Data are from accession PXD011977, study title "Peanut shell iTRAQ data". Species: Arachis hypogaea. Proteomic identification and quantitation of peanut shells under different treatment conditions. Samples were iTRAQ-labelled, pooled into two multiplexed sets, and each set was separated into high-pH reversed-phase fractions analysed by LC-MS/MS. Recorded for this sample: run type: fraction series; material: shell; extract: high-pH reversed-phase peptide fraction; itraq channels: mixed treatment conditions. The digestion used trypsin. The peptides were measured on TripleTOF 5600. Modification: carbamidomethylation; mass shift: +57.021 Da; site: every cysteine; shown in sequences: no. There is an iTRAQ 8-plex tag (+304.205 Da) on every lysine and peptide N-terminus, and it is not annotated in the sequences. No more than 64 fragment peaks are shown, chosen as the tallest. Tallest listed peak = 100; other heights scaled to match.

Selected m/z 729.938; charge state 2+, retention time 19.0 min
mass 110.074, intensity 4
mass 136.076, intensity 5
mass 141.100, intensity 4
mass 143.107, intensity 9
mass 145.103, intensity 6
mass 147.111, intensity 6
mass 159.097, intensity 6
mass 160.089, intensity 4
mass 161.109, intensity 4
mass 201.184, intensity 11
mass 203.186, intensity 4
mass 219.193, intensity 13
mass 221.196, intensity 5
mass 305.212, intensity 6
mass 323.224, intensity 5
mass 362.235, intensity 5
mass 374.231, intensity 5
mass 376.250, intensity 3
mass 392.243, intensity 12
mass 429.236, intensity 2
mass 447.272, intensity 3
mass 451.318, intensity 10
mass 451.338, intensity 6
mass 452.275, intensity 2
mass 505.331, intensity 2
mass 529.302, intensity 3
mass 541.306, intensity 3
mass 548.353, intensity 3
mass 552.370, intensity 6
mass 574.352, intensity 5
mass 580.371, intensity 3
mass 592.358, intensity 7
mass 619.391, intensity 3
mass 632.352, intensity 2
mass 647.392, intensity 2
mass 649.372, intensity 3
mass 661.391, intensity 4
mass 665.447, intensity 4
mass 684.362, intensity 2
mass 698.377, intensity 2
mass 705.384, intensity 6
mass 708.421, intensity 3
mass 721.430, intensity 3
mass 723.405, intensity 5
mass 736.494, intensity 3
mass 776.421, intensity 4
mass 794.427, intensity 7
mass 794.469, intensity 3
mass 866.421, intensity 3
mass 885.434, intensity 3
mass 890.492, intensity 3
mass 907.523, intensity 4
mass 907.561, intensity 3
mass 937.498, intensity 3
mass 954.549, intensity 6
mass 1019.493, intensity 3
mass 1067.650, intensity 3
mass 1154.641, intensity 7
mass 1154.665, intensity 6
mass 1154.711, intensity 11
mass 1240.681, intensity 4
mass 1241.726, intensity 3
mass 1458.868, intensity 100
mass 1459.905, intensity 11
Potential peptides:
* SLSMALTK	0.99
Modified residues: only the fixed ones; Chemical formula: C50[13C]14H115N15[15N]2O18S; Intensity explained: 23%; Bond coverage: 7 of 7; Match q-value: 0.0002; Precursor neutral mass: 1457.861 Da
Fragment matches: tag ion 305.21; b1 392.24; y1 451.32; b2 505.33; y2 552.37; b3-H2O 574.35; b3 592.36; y3 665.45; b4-H2O 705.38; p-NH3^2+ 721.43; b4 723.41; y4 736.49; b5-H2O 776.42; b5 794.43; b6 907.52; y6 954.55; y7 1067.65